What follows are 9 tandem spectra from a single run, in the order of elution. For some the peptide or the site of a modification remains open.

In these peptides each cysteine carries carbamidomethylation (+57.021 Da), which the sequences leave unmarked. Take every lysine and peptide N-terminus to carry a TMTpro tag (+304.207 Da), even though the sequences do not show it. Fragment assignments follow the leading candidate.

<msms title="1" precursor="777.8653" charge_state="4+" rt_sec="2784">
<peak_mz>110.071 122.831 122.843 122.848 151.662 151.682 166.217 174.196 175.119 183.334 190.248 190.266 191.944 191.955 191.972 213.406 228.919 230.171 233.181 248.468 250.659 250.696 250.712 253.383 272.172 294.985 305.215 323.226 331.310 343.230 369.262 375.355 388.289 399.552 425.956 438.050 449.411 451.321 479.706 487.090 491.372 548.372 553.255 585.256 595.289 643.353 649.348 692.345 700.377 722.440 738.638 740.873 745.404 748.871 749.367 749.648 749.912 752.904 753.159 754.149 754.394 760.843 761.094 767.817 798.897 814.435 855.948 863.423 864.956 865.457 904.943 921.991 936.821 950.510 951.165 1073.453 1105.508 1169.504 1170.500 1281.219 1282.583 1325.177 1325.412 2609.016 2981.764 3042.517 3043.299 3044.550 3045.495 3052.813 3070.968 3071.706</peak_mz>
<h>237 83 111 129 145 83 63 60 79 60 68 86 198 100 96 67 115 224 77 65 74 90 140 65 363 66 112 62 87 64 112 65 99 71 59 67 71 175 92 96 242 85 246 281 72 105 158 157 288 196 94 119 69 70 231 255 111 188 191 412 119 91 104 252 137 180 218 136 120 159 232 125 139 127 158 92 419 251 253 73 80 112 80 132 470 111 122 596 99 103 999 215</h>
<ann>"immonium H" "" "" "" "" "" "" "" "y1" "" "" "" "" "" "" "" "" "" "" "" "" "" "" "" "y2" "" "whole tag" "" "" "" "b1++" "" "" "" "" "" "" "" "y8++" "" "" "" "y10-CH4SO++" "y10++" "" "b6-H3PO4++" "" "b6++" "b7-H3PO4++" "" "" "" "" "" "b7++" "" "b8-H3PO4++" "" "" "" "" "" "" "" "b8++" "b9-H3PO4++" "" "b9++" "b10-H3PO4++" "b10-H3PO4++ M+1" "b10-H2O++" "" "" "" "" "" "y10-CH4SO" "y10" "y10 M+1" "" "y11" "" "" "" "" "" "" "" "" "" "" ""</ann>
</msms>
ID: KYS(ph)NSDNVETIPNSGHM(ox)EEPR
Confidence in the match: 60%
Not ruled out: KYSNS(ph)DNVETIPNSGHM(ox)EEPR (30%)

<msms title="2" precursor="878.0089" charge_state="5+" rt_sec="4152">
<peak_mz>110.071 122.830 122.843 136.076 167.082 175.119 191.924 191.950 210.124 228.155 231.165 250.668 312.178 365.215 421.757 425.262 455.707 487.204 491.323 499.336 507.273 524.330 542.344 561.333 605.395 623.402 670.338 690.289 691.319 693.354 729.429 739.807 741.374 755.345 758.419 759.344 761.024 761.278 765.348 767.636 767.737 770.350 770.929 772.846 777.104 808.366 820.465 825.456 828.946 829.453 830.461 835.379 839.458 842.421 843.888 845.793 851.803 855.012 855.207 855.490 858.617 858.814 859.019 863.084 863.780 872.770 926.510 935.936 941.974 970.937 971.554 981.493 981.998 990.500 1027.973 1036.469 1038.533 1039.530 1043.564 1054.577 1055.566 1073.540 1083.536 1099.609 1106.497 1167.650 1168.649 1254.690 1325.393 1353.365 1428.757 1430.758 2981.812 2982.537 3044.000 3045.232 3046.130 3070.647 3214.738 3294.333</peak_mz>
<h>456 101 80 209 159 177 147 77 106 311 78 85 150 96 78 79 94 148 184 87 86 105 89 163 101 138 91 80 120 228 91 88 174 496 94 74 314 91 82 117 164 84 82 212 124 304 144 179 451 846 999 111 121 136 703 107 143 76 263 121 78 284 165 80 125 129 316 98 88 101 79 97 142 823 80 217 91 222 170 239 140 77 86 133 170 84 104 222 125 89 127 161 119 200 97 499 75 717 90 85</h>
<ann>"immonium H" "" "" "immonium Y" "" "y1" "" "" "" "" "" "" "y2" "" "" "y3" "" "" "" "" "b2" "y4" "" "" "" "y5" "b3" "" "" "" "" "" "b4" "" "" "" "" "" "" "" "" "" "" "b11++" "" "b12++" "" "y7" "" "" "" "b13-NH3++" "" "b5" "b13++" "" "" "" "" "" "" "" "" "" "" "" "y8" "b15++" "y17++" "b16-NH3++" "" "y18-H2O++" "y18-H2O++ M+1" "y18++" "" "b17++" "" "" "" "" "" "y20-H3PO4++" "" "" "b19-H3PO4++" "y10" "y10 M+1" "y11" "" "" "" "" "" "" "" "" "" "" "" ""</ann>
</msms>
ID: SDYATYSNSNHAAPSSNAS(ph)PPEGFASHSLQTSDVVIHR
Confidence in the match: 98%
Precursor error: +3.1 ppm

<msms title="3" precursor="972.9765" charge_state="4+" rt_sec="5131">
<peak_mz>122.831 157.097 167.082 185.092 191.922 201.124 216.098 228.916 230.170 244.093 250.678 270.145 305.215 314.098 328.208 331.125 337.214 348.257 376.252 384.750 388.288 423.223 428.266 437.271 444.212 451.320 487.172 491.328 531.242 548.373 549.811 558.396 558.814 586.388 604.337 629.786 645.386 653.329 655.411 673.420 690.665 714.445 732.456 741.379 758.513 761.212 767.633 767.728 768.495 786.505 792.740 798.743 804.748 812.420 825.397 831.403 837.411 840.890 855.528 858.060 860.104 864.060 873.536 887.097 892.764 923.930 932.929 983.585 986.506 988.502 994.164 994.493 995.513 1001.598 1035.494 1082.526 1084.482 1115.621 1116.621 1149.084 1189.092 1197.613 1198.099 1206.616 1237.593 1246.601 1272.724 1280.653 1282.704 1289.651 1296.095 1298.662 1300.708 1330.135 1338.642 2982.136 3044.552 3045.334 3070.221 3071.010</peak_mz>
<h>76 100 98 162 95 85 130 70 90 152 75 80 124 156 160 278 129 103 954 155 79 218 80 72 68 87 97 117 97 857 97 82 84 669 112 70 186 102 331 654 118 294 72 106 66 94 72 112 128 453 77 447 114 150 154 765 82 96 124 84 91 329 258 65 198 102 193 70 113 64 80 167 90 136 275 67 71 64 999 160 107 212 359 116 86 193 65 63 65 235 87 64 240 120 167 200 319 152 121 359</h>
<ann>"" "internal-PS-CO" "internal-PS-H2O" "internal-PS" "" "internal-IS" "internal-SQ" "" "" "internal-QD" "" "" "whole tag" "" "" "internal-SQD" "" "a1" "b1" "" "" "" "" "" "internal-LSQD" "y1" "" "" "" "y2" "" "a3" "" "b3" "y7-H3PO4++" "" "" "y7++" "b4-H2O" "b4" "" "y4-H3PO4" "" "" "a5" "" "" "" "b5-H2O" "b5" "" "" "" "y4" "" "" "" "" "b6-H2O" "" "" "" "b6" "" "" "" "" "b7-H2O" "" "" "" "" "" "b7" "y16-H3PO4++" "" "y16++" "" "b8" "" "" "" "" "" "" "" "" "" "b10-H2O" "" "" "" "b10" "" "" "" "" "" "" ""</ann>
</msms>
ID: APISLSQDPSPPLNGSTTSCGPDRRT(ph)PS(ph)PK
Confidence in the match: 90%
Precursor error: -0.2 ppm

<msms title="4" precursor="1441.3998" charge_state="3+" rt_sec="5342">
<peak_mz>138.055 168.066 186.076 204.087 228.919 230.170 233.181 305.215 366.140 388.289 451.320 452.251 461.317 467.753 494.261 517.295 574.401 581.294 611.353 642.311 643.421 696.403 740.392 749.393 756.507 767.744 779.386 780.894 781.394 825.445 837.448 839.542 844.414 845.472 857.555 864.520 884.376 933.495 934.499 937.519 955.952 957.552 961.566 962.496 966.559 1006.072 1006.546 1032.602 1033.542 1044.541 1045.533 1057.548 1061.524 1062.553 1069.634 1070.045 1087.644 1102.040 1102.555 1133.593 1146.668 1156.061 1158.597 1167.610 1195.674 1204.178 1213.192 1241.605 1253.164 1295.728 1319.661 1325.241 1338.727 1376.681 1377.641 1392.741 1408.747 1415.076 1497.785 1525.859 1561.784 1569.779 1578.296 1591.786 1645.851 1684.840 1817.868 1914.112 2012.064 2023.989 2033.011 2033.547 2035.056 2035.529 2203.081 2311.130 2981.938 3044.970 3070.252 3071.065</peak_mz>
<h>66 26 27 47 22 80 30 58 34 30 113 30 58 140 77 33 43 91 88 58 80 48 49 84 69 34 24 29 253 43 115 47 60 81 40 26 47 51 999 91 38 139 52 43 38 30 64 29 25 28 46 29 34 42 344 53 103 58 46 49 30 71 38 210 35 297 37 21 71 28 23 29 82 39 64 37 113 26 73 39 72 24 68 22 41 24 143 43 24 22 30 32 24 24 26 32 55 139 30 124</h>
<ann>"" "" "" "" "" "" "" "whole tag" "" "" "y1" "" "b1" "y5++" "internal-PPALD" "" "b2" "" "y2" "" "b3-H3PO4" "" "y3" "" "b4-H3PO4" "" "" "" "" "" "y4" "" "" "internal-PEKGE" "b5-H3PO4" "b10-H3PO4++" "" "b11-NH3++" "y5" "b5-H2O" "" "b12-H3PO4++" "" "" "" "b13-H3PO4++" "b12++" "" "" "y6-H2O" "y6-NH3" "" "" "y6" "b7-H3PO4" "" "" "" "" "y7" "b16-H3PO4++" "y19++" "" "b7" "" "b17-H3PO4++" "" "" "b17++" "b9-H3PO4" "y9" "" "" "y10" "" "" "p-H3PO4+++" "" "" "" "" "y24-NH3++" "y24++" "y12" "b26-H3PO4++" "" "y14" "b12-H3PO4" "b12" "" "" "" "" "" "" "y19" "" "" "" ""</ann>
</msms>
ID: RLS(ph)LTPDPEKGEPPALDPESQGGEAQPPECK
Confidence in the match: 85%
Not ruled out: RLSLT(ph)PDPEKGEPPALDPESQGGEAQPPECK (10%)
Precursor error: +0.4 ppm

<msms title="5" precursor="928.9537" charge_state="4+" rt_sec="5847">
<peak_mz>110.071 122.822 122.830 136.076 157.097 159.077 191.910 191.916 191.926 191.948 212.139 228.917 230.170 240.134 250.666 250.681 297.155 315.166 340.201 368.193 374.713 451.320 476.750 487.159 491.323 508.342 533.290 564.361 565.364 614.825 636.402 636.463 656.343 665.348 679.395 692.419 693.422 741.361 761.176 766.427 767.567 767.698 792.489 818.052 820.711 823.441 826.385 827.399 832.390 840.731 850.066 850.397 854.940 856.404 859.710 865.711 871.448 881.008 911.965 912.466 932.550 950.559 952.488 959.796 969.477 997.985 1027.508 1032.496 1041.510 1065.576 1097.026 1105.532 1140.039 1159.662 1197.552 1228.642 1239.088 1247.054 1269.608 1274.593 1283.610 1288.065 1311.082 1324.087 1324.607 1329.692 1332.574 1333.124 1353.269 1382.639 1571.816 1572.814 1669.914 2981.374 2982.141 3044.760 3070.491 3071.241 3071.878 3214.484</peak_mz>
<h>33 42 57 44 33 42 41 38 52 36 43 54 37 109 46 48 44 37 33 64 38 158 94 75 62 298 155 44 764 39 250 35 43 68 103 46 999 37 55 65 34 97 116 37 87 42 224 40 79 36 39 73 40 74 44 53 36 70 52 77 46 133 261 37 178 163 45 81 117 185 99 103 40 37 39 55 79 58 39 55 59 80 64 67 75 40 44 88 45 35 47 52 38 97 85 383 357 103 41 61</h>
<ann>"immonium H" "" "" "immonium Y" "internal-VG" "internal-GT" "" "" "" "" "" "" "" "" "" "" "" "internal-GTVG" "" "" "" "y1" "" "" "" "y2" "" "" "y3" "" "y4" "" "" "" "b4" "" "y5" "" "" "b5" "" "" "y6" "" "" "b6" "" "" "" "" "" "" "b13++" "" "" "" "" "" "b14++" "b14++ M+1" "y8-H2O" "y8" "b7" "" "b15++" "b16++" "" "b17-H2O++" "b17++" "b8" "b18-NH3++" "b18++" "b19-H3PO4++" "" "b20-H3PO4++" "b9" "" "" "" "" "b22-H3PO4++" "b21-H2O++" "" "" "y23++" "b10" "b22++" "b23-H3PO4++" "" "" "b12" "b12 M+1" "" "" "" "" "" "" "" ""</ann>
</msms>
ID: STSVSGEIYTLEHNDGSQS(ph)DTAVGTVGAGGK
Confidence in the match: 70%
Not ruled out: STSVSGEIYTLEHNDGS(ph)QSDTAVGTVGAGGK (25%)

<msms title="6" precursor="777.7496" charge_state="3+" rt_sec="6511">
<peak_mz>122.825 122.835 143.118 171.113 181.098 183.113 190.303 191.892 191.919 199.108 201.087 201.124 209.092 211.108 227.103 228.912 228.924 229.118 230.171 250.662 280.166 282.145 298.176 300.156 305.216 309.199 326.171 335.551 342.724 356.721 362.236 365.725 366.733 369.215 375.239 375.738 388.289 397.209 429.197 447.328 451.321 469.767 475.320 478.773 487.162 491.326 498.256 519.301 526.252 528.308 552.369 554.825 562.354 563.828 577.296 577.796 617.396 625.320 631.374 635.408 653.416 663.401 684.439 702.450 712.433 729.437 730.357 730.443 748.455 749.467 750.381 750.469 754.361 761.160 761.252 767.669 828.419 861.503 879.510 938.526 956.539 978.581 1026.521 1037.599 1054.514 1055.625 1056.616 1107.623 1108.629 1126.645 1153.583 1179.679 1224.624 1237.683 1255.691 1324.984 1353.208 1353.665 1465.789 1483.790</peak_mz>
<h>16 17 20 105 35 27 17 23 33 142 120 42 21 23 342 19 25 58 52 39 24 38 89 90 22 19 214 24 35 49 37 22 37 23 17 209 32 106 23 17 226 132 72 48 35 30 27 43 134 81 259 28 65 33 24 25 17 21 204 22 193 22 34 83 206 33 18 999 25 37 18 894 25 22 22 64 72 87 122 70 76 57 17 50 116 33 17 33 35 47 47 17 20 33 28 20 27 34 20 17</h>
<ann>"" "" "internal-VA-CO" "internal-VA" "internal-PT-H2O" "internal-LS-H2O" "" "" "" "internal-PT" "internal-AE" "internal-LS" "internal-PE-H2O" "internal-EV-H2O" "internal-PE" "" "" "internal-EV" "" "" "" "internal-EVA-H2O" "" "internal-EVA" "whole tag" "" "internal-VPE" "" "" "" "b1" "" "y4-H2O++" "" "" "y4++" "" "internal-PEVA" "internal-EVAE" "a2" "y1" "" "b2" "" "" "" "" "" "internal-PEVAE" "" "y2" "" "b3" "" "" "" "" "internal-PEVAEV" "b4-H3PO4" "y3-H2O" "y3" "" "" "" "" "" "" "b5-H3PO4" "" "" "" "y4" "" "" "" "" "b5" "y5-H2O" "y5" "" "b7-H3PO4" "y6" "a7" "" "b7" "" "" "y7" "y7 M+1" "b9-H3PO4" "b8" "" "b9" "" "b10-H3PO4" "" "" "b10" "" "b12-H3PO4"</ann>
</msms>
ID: GLSS(ph)VPEVAEVEPTTK
Confidence in the match: 98%
Precursor error: +0.1 ppm

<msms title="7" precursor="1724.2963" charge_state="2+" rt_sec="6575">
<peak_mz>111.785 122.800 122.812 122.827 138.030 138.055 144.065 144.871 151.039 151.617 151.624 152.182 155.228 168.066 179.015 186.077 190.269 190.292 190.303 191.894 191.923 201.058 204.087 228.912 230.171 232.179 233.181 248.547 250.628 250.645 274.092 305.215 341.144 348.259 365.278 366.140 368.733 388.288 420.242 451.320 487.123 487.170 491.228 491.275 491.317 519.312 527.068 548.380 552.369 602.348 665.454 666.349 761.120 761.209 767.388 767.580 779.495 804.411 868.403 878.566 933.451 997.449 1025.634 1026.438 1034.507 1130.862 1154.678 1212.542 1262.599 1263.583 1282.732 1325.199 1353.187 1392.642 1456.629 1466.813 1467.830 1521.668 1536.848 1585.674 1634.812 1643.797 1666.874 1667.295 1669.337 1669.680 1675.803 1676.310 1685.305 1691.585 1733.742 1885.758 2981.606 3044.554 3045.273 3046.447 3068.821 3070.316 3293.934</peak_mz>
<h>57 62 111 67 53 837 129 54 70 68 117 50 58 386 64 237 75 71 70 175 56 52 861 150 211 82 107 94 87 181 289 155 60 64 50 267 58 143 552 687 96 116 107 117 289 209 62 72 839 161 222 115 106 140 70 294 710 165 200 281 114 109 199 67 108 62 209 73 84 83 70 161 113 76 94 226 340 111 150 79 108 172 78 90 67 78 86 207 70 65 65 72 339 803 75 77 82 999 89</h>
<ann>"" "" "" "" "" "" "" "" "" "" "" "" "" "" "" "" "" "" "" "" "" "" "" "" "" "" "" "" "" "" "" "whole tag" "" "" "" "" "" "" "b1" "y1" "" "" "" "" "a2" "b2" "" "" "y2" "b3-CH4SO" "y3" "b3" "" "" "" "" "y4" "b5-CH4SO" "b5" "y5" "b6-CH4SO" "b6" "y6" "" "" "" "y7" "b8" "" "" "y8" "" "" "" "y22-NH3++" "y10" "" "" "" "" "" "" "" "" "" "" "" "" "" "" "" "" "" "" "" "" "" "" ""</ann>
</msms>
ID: DVM(ox)SDETNNEETES(ph)PSQEFVNITK
Confidence in the match: 85%
Not ruled out: DVM(ox)SDETNNEET(ph)ESPSQEFVNITK (10%)
Precursor error: +6.1 ppm

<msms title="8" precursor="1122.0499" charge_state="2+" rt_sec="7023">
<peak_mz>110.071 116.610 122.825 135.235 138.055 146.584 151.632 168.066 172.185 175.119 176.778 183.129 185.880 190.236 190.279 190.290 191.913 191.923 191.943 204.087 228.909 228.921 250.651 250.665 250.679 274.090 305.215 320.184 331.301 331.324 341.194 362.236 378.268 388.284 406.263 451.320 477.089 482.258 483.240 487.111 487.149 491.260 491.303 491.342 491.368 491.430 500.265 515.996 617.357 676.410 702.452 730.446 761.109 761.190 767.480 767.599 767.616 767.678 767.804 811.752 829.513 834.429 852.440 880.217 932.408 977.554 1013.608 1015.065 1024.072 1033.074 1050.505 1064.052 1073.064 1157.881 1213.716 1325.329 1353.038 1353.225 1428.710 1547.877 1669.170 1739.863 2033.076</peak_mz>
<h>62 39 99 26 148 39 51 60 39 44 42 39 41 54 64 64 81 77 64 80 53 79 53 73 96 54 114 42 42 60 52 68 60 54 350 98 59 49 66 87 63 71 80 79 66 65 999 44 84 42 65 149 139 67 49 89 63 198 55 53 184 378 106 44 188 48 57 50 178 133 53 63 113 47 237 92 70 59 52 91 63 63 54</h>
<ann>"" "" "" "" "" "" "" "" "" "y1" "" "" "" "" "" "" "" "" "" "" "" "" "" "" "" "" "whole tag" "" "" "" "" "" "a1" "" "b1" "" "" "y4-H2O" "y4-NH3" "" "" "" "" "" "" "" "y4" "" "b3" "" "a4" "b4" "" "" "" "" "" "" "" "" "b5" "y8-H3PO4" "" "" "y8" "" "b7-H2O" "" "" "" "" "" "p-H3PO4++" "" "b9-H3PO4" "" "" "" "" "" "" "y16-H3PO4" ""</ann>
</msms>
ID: TPNIVTTVT(ph)PPGT(ph)PPMR
Confidence in the match: 60%
Not ruled out: TPNIVT(ph)TVTPPGT(ph)PPMR (15%); TPNIVTT(ph)VTPPGT(ph)PPMR (15%)

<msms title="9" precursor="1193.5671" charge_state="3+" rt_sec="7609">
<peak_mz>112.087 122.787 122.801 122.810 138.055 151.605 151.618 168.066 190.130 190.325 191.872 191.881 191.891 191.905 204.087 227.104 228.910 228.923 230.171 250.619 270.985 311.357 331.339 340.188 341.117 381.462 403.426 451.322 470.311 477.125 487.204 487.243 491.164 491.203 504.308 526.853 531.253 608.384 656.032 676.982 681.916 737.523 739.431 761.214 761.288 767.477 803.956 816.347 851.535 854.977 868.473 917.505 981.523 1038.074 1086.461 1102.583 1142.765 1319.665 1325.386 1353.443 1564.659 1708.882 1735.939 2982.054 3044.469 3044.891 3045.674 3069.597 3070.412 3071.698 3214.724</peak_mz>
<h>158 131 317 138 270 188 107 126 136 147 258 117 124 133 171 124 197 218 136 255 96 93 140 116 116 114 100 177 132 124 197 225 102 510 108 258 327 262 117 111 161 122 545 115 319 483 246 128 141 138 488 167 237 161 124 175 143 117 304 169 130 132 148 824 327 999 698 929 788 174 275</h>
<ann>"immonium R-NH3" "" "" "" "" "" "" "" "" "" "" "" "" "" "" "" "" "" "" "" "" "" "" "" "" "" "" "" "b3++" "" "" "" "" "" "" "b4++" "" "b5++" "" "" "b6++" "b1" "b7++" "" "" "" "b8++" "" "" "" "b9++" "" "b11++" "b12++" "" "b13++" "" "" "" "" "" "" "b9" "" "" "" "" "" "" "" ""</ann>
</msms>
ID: KTTLYFDEEPELEM(ox)ESLTDS(ph)PEDR
Confidence in the match: 50%
Not ruled out: KTTLYFDEEPELEM(ox)ES(ph)LTDSPEDR (30%); KTTLYFDEEPELEM(ox)ESLT(ph)DSPEDR (10%)

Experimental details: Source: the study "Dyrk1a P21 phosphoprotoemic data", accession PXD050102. Organism of origin: Mus musculus. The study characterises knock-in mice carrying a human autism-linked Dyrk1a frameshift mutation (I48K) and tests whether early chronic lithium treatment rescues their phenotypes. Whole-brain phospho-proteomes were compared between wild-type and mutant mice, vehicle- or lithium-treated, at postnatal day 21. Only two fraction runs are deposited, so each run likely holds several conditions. Whole brains snap-frozen, trypsin-digested, fractionated by solid-phase extraction; phosphopeptides enriched by site-specific antibody immunoaffinity (protein A beads); LC-MS/MS on Orbitrap Fusion. The protein sample was treated with trypsin for digestion. Peptides were fragmented with HCD and the spectra were recorded on Orbitrap Fusion.